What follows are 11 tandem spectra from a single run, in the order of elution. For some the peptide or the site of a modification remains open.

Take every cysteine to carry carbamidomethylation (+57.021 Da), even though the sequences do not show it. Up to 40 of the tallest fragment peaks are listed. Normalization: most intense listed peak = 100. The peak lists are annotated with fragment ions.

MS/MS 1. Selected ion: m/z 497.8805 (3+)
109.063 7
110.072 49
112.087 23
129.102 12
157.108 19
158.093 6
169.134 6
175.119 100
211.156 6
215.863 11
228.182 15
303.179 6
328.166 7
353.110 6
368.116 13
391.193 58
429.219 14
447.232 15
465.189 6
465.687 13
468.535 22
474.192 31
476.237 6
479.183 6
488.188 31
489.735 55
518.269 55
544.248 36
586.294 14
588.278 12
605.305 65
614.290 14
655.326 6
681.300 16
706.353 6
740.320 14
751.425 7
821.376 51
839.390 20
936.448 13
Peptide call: no reliable match
Observed mass: 1490.620 Da
A peptide near this m/z would explain some peaks: RVYADTDR [z=2] - 175.119 (y1+), 391.193 (y3+), 605.305 (b5+), 706.353 (b6+), 740.320 (y6+), 821.376 (b7+), 839.390 (y7+)

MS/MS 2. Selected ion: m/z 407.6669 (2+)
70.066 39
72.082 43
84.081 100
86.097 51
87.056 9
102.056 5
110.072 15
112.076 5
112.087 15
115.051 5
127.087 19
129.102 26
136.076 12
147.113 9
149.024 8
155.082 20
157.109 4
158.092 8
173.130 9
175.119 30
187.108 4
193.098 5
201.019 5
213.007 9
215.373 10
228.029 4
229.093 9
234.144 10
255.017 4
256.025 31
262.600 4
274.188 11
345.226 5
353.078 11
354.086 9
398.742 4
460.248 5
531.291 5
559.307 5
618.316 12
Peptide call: unassigned
Observed mass: 813.319 Da

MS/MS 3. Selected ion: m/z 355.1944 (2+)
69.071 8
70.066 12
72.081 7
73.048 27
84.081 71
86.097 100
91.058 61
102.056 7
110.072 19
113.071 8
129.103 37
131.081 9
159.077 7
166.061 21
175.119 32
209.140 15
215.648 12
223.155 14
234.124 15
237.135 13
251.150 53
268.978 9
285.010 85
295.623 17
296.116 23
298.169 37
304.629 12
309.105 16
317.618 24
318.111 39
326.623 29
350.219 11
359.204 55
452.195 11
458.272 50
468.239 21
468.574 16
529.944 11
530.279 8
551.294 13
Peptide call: no reliable match
Observed mass: 708.374 Da

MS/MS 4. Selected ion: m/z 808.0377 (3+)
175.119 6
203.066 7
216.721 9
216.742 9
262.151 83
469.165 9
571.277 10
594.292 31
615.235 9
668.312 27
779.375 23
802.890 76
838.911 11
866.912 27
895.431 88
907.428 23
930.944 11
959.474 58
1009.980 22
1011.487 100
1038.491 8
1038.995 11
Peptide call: none found
Observed mass: 2421.091 Da

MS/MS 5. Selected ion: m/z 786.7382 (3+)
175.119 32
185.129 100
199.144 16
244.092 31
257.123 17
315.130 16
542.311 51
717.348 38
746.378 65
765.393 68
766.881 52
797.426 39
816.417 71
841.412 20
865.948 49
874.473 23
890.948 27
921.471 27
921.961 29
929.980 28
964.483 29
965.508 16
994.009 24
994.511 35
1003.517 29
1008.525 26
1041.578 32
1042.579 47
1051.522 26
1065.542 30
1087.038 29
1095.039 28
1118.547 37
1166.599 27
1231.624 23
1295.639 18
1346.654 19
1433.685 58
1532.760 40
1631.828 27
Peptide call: no reliable match
Observed mass: 2357.193 Da

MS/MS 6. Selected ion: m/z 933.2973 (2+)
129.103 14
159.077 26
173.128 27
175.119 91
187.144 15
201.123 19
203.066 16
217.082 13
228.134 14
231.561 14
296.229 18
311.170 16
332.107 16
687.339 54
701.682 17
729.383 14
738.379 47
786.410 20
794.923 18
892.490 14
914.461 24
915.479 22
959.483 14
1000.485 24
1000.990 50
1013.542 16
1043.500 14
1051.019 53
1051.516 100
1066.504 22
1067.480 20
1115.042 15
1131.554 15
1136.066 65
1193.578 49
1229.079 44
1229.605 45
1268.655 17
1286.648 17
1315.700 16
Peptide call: no confident match
Observed mass: 1864.580 Da

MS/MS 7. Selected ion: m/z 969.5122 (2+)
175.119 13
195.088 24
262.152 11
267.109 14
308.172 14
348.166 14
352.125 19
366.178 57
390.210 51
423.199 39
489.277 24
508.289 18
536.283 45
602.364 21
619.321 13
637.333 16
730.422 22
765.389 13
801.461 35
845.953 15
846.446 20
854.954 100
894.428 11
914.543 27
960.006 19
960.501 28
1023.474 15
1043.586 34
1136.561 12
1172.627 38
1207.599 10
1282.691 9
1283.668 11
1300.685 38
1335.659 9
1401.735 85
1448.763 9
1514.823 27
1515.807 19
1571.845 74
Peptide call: no peptide assigned
Observed mass: 1937.010 Da

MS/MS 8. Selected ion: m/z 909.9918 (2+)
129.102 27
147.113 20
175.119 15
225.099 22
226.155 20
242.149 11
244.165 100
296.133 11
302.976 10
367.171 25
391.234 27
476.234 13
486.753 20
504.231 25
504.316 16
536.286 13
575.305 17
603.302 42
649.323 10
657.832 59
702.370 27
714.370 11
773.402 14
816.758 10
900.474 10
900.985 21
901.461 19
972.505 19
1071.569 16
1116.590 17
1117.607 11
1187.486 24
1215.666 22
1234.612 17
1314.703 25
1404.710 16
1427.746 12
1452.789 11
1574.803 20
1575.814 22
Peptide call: no reliable match
Observed mass: 1817.969 Da

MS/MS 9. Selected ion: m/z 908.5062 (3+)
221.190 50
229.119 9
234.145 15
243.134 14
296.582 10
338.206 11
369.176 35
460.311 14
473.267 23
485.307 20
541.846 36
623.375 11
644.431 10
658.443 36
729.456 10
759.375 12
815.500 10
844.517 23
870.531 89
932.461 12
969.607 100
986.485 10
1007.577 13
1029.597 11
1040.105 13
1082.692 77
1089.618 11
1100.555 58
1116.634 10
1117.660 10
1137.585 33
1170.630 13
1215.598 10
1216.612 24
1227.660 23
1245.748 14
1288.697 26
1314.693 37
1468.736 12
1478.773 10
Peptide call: no confident match
Observed mass: 2722.497 Da

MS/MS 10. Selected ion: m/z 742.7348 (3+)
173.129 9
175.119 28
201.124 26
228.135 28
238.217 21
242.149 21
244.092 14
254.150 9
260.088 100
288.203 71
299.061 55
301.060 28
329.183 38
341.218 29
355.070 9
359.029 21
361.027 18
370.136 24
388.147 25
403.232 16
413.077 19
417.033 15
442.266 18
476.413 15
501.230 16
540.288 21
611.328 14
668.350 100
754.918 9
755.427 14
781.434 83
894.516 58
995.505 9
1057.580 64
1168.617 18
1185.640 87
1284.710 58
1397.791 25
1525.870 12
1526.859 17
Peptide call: not identified
Observed mass: 2225.183 Da

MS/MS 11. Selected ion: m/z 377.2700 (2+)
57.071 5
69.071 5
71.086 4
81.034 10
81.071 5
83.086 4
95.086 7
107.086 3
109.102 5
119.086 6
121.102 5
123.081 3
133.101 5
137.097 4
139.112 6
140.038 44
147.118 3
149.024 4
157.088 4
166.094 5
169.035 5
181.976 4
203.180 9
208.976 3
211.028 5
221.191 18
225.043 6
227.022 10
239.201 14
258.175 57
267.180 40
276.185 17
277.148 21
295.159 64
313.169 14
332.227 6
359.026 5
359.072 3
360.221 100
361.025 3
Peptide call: unknown
Observed mass: 752.525 Da

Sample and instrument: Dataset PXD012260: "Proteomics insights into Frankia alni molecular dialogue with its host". Origin (species): Frankia alni ACN14a. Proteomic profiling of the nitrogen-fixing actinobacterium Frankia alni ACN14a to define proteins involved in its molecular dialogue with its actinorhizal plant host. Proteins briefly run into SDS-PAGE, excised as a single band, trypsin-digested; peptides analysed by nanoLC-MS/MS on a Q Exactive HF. Sample details: strain: ACN14a. Proteolysis: trypsin.